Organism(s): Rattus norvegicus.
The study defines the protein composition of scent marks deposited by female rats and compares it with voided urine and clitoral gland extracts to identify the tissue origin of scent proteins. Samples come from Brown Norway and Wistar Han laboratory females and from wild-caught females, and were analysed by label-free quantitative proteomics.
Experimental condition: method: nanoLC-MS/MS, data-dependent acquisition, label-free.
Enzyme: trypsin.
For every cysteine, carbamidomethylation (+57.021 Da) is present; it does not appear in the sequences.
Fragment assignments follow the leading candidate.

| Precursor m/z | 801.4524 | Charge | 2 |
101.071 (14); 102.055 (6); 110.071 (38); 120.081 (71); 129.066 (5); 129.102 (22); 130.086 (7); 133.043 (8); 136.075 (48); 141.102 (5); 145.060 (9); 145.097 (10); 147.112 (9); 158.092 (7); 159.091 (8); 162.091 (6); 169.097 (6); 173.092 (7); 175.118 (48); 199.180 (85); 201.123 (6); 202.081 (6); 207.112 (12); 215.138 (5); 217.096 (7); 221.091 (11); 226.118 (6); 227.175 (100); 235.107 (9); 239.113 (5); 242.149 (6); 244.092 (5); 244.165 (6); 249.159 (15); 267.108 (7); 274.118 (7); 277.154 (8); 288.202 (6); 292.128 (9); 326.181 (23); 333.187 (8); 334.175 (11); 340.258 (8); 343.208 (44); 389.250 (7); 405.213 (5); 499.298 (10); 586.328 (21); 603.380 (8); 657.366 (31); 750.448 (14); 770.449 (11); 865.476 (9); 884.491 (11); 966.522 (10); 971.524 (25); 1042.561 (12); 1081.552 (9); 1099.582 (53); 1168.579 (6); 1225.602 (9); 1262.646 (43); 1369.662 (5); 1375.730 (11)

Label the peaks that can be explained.
101.071 (internal GA-CO) | 129.066 (internal GA) | 136.075 (Imm-Y) | 141.102 (internal PA-CO) | 145.060 (internal SG) | 158.092 (y(1)-NH3) | 169.097 (internal PA) | 175.118 (y(1)) | 199.180 (a(2)) | 202.081 (internal SN) | 221.091 (internal YG) | 227.175 (b(2)) | 249.159 (internal IY-CO) | 277.154 (internal IY) | 292.128 (internal YGA) | 326.181 (y(3)-NH3) | 334.175 (internal IYG) | 340.258 (b(3)) | 343.208 (y(3)) | 405.213 (internal IYGA) | 499.298 (y(5)) | 586.328 (y(6)) | 657.366 (y(7)) | 770.449 (y(8)) | 884.491 (y(9)) | 971.524 (y(10)) | 1042.561 (y(11)) | 1099.582 (y(12)) | 1262.646 (y(13)) | 1375.730 (y(14))

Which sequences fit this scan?
* LLIYGASNLASGVPAR	99%

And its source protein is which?
RCG53373 (rCG_53373, A6KMZ1), residues 65 to 80 (not unique: other genes encoding it, 1).